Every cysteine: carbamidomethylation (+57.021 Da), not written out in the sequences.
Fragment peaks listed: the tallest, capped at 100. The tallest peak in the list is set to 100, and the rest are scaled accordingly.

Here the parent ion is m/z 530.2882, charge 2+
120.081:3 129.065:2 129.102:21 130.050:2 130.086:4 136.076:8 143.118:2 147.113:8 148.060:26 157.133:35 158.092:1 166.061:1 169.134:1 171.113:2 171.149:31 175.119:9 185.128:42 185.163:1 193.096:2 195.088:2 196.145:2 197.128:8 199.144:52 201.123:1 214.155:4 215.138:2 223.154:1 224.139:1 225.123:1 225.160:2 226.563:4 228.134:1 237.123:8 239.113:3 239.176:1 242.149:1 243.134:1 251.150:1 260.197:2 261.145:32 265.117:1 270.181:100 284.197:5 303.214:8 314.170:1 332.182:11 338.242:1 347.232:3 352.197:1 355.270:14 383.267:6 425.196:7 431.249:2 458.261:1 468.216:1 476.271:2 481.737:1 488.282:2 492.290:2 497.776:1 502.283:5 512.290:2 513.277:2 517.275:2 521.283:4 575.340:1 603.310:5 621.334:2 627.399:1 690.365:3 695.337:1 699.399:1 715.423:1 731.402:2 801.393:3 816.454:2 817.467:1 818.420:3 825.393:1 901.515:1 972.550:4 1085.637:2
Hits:
1) QIQDVESLK: 90%
Monoisotopic mass: 1058.5608 Da | Intensity explained: 12% | Protein match: S-layer protein (Ferpe_1133, H9UCJ1) | Location: 377-385 | Species: Fervidobacterium pennivorans | Measured neutral mass: 1058.562 Da
Fragment matches: y1-H2O = 129.10; y1-NH3 = 130.09; y1 = 147.11; a2 = 214.16; b2-H2O = 224.14; b2-NH3 = 225.12; b2 = 242.15; y2 = 260.20; y3 = 347.23; b3-H2O = 352.20; y4-H2O = 458.26; y4 = 476.27; precursor-H2O^2+ = 521.28; y5 = 575.34; y6 = 690.37; b6-H2O = 695.34; y7-NH3 = 801.39; y7 = 818.42

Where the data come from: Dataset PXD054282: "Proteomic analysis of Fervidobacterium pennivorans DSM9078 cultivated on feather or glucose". Biological source: Fervidobacterium pennivorans DSM 9078. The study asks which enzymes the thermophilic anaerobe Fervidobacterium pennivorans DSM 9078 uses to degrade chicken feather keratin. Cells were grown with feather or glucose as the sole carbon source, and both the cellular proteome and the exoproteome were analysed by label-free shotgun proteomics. Recorded for this sample: strain: DSM 9078; genome: CP003260. Protease: trypsin. The mass spectrometer was Orbitrap Exploris 480.